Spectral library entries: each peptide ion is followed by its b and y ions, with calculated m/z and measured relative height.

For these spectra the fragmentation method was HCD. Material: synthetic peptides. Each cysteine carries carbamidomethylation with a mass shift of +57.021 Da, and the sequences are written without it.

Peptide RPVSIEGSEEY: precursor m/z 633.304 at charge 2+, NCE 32
(182.081 71) y1;
(254.161 5) b2;
(311.124 5) y2;
(341.698 6) b6^2;
(353.230 10) b3;
(370.208 4) b7^2;
(413.725 4) b8^2;
(440.262 9) b4;
(478.246 3) b9^2;
(542.767 2) b10^2;
(553.346 25) b5;
(682.388 47) b6;
(739.410 32) b7;
(826.442 38) b8;
(955.484 100) b9;
(1084.527 53) b10

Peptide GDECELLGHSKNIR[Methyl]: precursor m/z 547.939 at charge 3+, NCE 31
(173.056 33) b2;
(189.135 13) y1;
(302.098 8) b3;
(316.198 3) y5^2;
(384.727 15) y6^2;
(413.238 60) y7^2;
(416.262 8) y3;
(469.780 69) y8^2;
(526.322 68) y9^2;
(544.357 10) y4;
(590.844 76) y10^2;
(631.389 27) y5;
(670.859 100) y11^2;
(735.380 43) y12^2;
(768.448 10) y6;
(825.469 29) y7;
(938.553 10) y8;
(1051.637 2) y9

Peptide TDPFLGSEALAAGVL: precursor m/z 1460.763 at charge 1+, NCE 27
(461.203 5) b4;
(574.287 19) b5;
(614.387 3) y7;
(631.309 21) b6;
(718.341 14) b7;
(847.383 35) b8;
(918.420 87) b9;
(1031.504 94) b10;
(1102.542 100) b11;
(1173.579 72) b12;
(1230.600 56) b13;
(1244.688 18) y13;
(1329.668 47) b14

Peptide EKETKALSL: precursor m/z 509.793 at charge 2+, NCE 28
(132.102 30) y1;
(219.134 100) y2;
(258.145 7) b2;
(332.218 5) y3;
(387.187 16) b3;
(400.729 2) b7^2;
(403.255 3) y4;
(444.245 20) b8^2;
(445.271 42) y8^2;
(488.235 4) b4;
(531.350 17) y5;
(616.330 4) b5;
(632.398 35) y6;
(687.367 5) b6;
(761.440 68) y7;
(800.451 18) b7;
(887.483 10) b8

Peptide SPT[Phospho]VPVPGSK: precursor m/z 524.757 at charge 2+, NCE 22
(147.113 10) y1;
(185.092 10) b2;
(291.166 4) y3;
(292.674 15) y6^2;
(366.106 8) b3;
(388.219 36) y4;
(465.174 29) b4;
(481.241 18) y9^2;
(584.340 100) y6;
(661.296 27) b6;
(683.409 9) y7

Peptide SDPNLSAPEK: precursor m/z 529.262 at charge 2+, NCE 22
(203.066 6) b2;
(373.208 2) y3;
(428.232 100) y8^2;
(444.245 2) y4;
(485.746 1) y9^2;
(527.246 3) b5;
(531.277 6) y5;
(644.361 2) y6;
(758.404 2) y7;
(855.457 10) y8